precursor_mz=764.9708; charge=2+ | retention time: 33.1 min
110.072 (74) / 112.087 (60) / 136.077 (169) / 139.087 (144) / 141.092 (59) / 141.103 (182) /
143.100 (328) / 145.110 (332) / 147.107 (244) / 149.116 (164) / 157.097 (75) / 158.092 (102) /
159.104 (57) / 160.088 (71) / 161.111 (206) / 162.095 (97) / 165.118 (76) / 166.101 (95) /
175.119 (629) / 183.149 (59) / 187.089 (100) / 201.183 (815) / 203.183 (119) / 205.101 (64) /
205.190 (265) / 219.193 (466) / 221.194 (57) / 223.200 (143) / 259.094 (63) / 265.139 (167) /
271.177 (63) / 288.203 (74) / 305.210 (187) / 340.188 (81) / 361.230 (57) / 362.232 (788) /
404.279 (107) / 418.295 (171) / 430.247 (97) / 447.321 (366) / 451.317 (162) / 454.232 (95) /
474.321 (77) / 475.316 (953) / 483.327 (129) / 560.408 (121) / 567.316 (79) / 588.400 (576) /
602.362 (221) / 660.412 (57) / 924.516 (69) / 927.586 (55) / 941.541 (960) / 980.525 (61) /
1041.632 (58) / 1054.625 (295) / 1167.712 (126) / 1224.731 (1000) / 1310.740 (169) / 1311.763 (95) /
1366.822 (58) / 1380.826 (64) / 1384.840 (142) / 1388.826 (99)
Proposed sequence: (+304.21)-GIIPLENLSIR - confident
Chemical formula: C62[13C]7H121N18[15N]O19
Calculated mass: 1527.9291 Da
Error: -1.4 ppm
Matched intensity: 53%
Backbone bonds with an ion: 7 of 10
Observed mass: 1527.927 Da
Fragment annotation: {"imm. R-NH3": 112.087, "y1-NH3": 158.092, "y1": 175.119, "y2-NH3": 271.177, "y2": 288.203, "tag ion": 305.210, "int. PLE": 340.188, "b1": 362.232, "a2": 447.321, "int. PLEN": 454.232, "b2": 475.316, "a3": 560.408, "int. PLENL": 567.316, "b3": 588.400, "y5": 602.362, "y8-NH3": 924.516, "b6": 927.586, "y8": 941.541, "b7": 1041.632, "y9": 1054.625, "y10": 1167.712, "b9-NH3": 1224.731}

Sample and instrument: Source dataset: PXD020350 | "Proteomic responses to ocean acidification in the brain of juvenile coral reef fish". Taxon: Acanthochromis polyacanthus. The sample: material: whole brain; time: juvenile, 5 weeks old; extract: protein, tryptic peptides, SCX fractionated; mixed channels: control and elevated CO2 (short-term, long-term, inter-generational) for sensitive and tolerant parental phenotypes. The protease used was trypsin. Tandem mass spectra were obtained on Q Exactive HF.